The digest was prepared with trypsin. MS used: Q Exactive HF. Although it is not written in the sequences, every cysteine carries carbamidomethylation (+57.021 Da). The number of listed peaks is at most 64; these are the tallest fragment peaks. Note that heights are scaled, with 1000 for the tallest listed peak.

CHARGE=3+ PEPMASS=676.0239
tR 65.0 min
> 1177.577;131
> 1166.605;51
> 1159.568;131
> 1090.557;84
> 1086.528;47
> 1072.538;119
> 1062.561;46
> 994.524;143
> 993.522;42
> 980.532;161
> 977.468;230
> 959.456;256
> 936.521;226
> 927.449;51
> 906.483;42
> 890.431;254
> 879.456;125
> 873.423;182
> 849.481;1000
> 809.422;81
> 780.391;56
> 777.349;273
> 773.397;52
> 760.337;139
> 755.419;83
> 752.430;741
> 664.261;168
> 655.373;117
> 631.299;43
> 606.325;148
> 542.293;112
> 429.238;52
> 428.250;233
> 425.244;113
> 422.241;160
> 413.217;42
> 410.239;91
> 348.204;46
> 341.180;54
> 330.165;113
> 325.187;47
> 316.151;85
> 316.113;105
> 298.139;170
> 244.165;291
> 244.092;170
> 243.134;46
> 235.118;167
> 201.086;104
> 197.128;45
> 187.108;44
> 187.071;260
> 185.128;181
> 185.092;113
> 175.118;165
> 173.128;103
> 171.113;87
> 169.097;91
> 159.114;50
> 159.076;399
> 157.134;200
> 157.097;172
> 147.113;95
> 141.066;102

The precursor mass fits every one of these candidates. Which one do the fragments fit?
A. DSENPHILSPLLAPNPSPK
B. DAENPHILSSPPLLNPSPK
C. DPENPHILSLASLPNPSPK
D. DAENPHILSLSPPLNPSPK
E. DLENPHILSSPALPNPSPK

The answer is D. Looking at matched b and y ions, we get 4 for A, 11 for B, 5 for C, 17 for D and 5 for E.

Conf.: secure
Labelled peaks: y1 = 147.113; y3-H2O 2+ = 157.097; a2 = 159.076; SP internal = 185.092; b2 = 187.071; AE internal = 201.086; PH internal = 235.118; EN internal = 244.092; y2 = 244.165; b3 = 316.113; PLN internal = 325.187; PHI internal = 348.204; y4-H2O = 410.239; PPLN internal = 422.241; y8 2+ = 425.244; y4 = 428.250; y5 = 542.293; PPLNPS internal = 606.325; y6 = 655.373; b6 = 664.261; y7 = 752.430; b7 = 777.349; y8 = 849.481; b8 = 890.431; y9 = 936.521; b9-H2O = 959.456; b9 = 977.468; a10 = 1062.561; b10-H2O = 1072.538; b10 = 1090.557; b11-H2O = 1159.568; b11 = 1177.577